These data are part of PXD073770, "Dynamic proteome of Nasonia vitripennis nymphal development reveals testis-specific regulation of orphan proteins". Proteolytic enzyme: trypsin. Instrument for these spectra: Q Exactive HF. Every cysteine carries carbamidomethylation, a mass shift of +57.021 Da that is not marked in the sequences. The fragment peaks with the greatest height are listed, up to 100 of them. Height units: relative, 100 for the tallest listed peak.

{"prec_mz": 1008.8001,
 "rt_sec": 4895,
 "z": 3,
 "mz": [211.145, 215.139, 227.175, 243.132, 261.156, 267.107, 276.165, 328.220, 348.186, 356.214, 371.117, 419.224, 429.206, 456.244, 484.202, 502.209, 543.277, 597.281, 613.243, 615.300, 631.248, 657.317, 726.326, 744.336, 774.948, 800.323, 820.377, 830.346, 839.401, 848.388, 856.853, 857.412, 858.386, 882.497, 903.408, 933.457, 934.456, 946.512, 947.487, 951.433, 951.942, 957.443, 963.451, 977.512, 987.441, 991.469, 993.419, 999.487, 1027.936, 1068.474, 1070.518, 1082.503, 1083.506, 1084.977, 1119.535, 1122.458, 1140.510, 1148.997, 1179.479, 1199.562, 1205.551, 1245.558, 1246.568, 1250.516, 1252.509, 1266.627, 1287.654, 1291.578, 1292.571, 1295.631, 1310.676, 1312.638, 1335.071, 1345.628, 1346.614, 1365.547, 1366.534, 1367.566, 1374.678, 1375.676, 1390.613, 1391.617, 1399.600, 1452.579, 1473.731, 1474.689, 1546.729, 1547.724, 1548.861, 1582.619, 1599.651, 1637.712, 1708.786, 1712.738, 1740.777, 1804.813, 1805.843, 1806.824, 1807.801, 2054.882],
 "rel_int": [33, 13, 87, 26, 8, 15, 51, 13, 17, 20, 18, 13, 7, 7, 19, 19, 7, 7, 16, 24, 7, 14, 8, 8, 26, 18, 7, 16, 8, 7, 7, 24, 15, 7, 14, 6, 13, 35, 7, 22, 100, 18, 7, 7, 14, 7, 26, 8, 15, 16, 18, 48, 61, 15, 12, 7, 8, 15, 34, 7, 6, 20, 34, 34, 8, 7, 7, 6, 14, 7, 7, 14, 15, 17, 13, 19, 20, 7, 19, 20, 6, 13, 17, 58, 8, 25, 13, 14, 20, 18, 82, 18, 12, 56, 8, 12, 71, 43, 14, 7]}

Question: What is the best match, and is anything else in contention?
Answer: ILESGDLEIENVIFSDAGEYNCHASNK
P(correct): 99%

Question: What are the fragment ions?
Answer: y2 261.156 | y3 348.186 | y4 419.224 | y7 830.346 | y8 993.419 | y9 1122.458 | y10 1179.479 | y11 1250.516 | y12 1365.547 | y13 1452.579 | y14 1599.651 | y14²⁺ 800.323 | y15 1712.738 | y15²⁺ 856.853 | y18 2054.882 | y18²⁺ 1027.936 | y20²⁺ 1148.997 | y21²⁺ 1205.551 | y23²⁺ 1291.578 | y24²⁺ 1335.071 | y25²⁺ 1399.600 | b2 227.175 | b3 356.214 | b6 615.300 | b8 857.412 | b12 1312.638 | y14-NH3 1582.619 | y20-NH3²⁺ 1140.510 | y25-H2O²⁺ 1390.613 | b6-H2O 597.281 | b8-H2O 839.401 | b12-NH3 1295.631 | a3 328.220 | IENV internal 456.244

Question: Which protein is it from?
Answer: Neuroglian (A0A7M7TAD1), residues 473 to 499; the same sequence is also encoded elsewhere (other genes: 2).

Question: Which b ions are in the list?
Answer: b2, b3, b6, b8 and b12.